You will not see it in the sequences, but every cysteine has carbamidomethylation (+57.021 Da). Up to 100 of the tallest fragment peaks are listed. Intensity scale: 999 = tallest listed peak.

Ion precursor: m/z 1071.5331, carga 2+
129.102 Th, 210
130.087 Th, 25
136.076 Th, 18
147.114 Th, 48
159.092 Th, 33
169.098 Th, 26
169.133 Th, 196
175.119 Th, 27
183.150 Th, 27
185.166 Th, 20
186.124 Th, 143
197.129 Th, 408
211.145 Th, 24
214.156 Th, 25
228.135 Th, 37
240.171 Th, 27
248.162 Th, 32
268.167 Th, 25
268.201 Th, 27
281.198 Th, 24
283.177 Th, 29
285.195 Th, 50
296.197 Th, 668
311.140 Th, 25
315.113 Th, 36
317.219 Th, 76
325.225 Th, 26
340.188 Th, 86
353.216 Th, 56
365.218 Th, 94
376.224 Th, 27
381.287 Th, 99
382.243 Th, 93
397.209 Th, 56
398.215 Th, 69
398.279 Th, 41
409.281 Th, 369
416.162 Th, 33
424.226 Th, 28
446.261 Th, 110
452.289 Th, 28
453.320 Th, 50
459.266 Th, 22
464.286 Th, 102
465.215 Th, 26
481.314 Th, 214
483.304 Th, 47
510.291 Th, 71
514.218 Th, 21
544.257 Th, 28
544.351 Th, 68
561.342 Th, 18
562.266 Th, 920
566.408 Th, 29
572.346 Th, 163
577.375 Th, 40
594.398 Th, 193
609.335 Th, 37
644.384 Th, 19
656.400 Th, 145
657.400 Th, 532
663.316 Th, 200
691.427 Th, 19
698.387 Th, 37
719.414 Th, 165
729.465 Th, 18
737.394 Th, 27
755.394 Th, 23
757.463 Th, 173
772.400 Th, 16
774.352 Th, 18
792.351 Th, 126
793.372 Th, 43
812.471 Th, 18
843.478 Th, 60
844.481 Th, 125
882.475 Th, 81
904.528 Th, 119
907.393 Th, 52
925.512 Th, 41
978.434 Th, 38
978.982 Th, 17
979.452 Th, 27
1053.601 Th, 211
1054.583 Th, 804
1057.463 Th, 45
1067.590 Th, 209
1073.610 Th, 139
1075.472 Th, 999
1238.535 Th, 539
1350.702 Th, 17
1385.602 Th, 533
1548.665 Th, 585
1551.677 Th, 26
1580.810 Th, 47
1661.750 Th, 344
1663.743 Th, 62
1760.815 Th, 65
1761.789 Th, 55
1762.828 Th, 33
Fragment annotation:
- 129.102: y1-H2O
- 130.087: y1-NH3
- 136.076: imm. Y
- 147.114: y1
- 169.098: b2-NH3
- 169.133: int(PV-CO)
- 186.124: b2
- 197.129: int(PV)
- 248.162: y2
- 283.177: b3
- 296.197: int(PVV)
- 311.140: int(YF)
- 315.113: int(PGC)
- 325.225: int(KPV)
- 365.218: b4-NH3
- 376.224: int(VLY)
- 382.243: b4
- 409.281: int(PVVL)
- 416.162: int(TPGC)
- 424.226: int(LYF)
- 453.320: a5
- 464.286: b5-NH3
- 465.215: y4
- 481.314: b5
- 514.218: int(PADET)
- 544.257: y5-H2O
- 562.266: y5
- 572.346: int(PVVLY)
- 577.375: b6-NH3
- 594.398: b6
- 609.335: b11-H2O^2+
- 663.316: y6
- 719.414: int(PVVLYF)
- 729.465: a7
- 757.463: b7
- 774.352: y7-H2O
- 792.351: y7
- 904.528: b8
- 907.393: y8
- 978.434: y9
- 978.982: y17^2+
- 1057.463: y10-H2O
- 1067.590: b9
- 1075.472: y10
- 1238.535: y11
- 1350.702: b12
- 1385.602: y12
- 1548.665: y13
- 1580.810: b14
- 1661.750: y14
- 1760.815: y15
Assignment: GKPVVLYFYPADETPGCTK, probability 99%
Error: +0.6 ppm | Backbone bonds with an ion: 16 of 18 | From protein: thioredoxin-dependent peroxiredoxin (LOC100838766, A0A0Q3H912) | Residues: 97-115 | Residues the ladder does not order: G1-K2, G16-C17

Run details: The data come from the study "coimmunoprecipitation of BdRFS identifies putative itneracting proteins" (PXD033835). The sample was sourced from Brachypodium distachyon. Recorded for this sample: material: leaf; health: healthy; extract: co-immunoprecipitation eluate, in-gel trypsin digest. Digestion: trypsin. Spectra from Q Exactive HF. Fragment peaks have been charge-reduced to 1+ wherever their charge could be determined.